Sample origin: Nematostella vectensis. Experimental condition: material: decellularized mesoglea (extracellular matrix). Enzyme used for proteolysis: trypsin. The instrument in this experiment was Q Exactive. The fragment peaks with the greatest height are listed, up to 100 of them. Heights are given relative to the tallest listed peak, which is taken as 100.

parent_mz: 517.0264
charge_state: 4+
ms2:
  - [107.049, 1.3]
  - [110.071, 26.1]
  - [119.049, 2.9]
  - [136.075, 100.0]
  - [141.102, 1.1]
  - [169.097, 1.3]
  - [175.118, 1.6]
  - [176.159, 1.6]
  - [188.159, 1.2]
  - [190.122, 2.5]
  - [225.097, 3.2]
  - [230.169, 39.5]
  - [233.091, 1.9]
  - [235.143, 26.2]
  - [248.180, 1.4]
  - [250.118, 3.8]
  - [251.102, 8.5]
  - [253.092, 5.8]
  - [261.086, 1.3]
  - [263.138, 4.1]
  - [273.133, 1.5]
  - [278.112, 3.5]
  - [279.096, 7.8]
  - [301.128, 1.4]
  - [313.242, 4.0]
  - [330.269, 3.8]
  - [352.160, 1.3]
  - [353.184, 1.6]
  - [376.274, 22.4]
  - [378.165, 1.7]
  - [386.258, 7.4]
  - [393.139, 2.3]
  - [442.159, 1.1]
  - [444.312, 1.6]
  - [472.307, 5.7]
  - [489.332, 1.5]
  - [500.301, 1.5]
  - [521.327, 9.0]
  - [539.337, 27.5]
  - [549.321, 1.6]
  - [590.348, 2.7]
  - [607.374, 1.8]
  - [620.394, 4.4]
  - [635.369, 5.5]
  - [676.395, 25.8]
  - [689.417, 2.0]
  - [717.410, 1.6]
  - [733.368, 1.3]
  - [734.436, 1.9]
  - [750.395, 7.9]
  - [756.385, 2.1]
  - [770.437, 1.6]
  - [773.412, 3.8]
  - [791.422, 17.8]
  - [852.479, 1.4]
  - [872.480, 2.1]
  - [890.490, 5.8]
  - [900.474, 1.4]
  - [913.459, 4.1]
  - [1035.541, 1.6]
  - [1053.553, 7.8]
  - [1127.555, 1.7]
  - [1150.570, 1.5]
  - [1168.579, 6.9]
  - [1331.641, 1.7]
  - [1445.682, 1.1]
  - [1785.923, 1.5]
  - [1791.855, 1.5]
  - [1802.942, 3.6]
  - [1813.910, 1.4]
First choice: VYK[TMT6plex]NYDYVDHYK[TMT6plex]
Match confidence: 99%
Close rivals: none found
Formula: C92[13C]8H143N19[15N]2O26; Mass error: +2.1 ppm; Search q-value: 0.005; From protein: Uncharacterized protein (NEMVEDRAFT_v1g238064, A7RGF1); Protein positions: 311-322; Observed mass: 2064.076 Da; Order not fixed by the main ion series: V1-Y2
Annotation:
m/z 136.075: immonium Y
m/z 230.169: cleaved tag
m/z 539.337: y2
m/z 235.143: a2
m/z 110.071: immonium H
m/z 676.395: y3
m/z 376.274: y1
m/z 791.422: y4
m/z 521.327: y2-18
m/z 251.102: int(YD-28)
m/z 750.395: int(K[TMT6plex]NYD)
m/z 279.096: int(YD)
m/z 1053.553: y6
m/z 1168.579: y7
m/z 890.490: y5
m/z 253.092: int(DH)
m/z 472.307: int(K[TMT6plex]N)
m/z 635.369: int(YK[TMT6plex]N)
m/z 620.394: b3
m/z 263.138: b2
m/z 250.118: int(NY-28)
m/z 773.412: y4-18
m/z 1802.942: y10
m/z 278.112: int(NY)
m/z 225.097: int(DH-28)
m/z 393.139: int(NYD)
m/z 872.480: y5-18
m/z 734.436: b4
m/z 378.165: int(DYV)
m/z 1331.641: y8
m/z 717.410: b4-17
m/z 1035.541: y6-18
m/z 444.312: int(K[TMT6plex]N-28)
m/z 1150.570: y7-18
m/z 1785.923: y10-17
m/z 273.133: int(HY-28)
m/z 301.128: int(HY)
m/z 352.160: int(VDH)
m/z 1445.682: y9
m/z 442.159: int(YDY)